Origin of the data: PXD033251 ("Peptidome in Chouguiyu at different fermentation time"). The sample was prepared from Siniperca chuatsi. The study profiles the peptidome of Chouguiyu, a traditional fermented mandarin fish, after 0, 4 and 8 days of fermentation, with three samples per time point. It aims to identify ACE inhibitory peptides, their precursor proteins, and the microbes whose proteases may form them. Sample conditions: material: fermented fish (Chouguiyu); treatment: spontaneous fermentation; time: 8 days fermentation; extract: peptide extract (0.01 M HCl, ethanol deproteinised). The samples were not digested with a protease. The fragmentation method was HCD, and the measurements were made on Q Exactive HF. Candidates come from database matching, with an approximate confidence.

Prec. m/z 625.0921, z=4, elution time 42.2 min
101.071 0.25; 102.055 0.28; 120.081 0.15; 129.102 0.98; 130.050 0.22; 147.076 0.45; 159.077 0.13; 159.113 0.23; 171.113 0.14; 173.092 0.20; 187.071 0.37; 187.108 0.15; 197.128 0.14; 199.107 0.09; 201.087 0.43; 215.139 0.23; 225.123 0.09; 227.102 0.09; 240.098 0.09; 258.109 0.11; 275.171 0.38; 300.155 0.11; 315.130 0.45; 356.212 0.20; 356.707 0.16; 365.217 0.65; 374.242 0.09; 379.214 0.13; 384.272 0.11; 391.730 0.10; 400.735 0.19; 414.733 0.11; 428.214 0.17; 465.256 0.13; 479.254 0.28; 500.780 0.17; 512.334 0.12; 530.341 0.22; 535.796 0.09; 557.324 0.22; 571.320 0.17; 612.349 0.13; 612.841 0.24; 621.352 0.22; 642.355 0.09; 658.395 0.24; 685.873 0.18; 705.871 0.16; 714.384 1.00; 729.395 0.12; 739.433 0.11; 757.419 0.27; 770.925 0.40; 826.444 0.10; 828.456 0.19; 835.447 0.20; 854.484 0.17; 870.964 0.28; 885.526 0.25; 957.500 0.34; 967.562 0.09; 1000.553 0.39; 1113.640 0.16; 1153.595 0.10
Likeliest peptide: KKQADSVAELGEQIDNLQRVKQ (0.99)
Mods: none
Elemental formula: C105H181N33O37
Error: +3.9 ppm
Backbone bonds with an ion: 16 of 21
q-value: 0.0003
Precursor neutral mass: 2496.339 Da
Stretches of unproven order: Q3-D5, S6-V7, N16-L17
Peak annotations: y1 at 147.076 | y2 at 275.171 | y3 at 374.242 | y4 at 530.341 | y5 at 658.395 | y7 at 885.526 | y8 at 1000.553 | y8^2+ at 500.780 | y9 at 1113.640 | y9^2+ at 557.324 | y10^2+ at 621.352 | y11^2+ at 685.873 | y12^2+ at 714.384 | y13^2+ at 770.925 | y14^2+ at 835.447 | y15^2+ at 870.964 | b2^2+ at 129.102 | b5 at 571.320 | b7 at 757.419 | b7^2+ at 379.214 | b8 at 828.456 | b8^2+ at 414.733 | b9 at 957.500 | b9^2+ at 479.254 | b10^2+ at 535.796 | y1-NH3 at 130.050 | y4-H2O at 512.334 | y10-H2O^2+ at 612.349 | y10-NH3^2+ at 612.841 | y12-NH3^2+ at 705.871 | y14-H2O^2+ at 826.444 | int. AD-CO at 159.077 | int. SV-CO at 159.113 | int. VA at 171.113 | int. AE-CO at 173.092 | int. AD at 187.071 | int. SV at 187.108 | int. AE at 201.087 | int. EQ-H2O at 240.098 | int. EQ at 258.109 | int. VAE at 300.155 | int. QAD at 315.130 | int. RVK at 384.272 | int. LGEQ at 428.214 | Imm-Q at 101.071 | Imm-E at 102.055